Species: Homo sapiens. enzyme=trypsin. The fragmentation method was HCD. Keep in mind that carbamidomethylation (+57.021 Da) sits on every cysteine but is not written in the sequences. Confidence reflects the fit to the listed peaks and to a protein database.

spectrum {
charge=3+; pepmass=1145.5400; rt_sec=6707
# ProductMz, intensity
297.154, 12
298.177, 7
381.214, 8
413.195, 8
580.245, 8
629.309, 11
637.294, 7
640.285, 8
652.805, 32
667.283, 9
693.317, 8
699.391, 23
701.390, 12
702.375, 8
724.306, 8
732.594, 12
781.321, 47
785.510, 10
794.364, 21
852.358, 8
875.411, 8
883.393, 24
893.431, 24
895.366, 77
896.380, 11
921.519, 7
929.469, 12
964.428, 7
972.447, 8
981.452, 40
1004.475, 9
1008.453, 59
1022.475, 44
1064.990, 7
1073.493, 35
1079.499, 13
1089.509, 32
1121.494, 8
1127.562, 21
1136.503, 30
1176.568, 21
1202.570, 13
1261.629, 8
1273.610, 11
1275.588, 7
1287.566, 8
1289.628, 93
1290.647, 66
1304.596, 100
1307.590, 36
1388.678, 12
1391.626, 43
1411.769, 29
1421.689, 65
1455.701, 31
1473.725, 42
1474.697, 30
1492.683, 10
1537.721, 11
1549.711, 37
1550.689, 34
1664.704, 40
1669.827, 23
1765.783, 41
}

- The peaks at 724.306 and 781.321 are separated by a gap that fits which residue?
  That is a gap of 57.015, so it matches glycine (G) (residue mass 57.021).

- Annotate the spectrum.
  297.154,int(PAQ)
298.177,b_3
381.214,b_4-H2O
580.245,y_5
652.805,y_13++
667.283,y_6
693.317,int(PTEEHV)
724.306,y_7
781.321,y_8
794.364,b_7
875.411,b_8-H2O
883.393,y_18++
893.431,b_8
895.366,y_9
972.447,y_20-H2O++
981.452,y_20++
1004.475,b_9-H2O
1008.453,y_10
1022.475,b_9
1064.990,y_22-NH3++
1073.493,y_22++
1079.499,b_10
1136.503,y_11
1176.568,b_11
1261.629,b_25-H2O++
1287.566,y_13-NH3
1289.628,b_12
1304.596,y_13
1391.626,y_14
1455.701,b_14-H2O
1473.725,b_14
1474.697,y_15-H2O
1492.683,y_15
1549.711,y_16
1664.704,y_17
1669.827,b_16
1765.783,y_18

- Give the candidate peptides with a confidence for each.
  VTPTEEHVEGPLPSPVTN(+0.98)GTSPAQLNGGSACSSR [firm, 99%]

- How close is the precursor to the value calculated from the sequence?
  The error is -2.2 ppm relative to the theoretical m/z of 1145.5425.

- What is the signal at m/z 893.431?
  The ion b_8 accounts for m/z 893.431: the first 8 residues (VTPTEEHV), charge 1+.

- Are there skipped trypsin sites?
  None present.

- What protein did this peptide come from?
  Na(+)/H(+) exchange regulatory cofactor NHE-RF2 (NHERF2, Q15599), residues 241 to 274.